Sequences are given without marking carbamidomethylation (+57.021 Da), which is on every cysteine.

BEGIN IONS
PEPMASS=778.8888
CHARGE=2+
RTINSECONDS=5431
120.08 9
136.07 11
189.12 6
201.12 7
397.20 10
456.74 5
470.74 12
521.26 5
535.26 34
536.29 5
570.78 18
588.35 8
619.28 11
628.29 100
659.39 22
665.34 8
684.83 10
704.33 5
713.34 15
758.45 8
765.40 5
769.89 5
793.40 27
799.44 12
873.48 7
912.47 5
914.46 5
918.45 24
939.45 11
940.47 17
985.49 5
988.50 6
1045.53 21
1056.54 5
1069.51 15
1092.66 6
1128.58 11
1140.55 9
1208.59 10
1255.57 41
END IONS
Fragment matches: 120.08 is immonium F | 189.12 is y2 | 397.20 is b7++ | 470.74 is b8++ | 535.26 is b9++ | 536.29 is b4 | 570.78 is b10++ | 619.28 is b11-H2O++ | 628.29 is b11++ | 665.34 is b5 | 684.83 is b12++ | 704.33 is b13-H2O++ | 713.34 is b13++ | 765.40 is a7 | 769.89 is prec-H2O++ | 793.40 is b7 | 912.47 is a8 | 940.47 is b8 | 1069.51 is b9 | 1140.55 is b10 | 1255.57 is b11
Interpretation: HRLEEGAFEADLGL (confident, 99%)
Mods: none | Chemical formula: C68H105N19O23 | Monoisotopic mass: 1555.7631 Da | Mass error: -0.0 ppm | Intensity explained: 66% | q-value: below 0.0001 | From protein: Dihydrolipoyllysine-residue acetyltransferase component of pyruvate dehydrogenase complex (dlaT, P9WIS7) | Protein's organism: Mycobacterium tuberculosis | Measured neutral mass: 1555.763 Da | Stretches of unproven order: H1-E4, G6-A7
Probable second peptide in the scan: TLYHQFGAPLYGDDVATLQAR, 3+, precursor 779.39. Ions: 588.35 is y5 | 659.39 is y6 | 758.45 is y7 | 873.48 is y8 | 918.45 is b8 | 988.50 is y9 | 1045.53 is y10 | 1128.58 is b10 | 1208.59 is y11

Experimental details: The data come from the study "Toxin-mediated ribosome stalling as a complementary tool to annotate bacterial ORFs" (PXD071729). Sampled organism(s): Mycobacterium tuberculosis H37Rv. The proteins were cleaved with trypsin. MS used: Orbitrap Eclipse.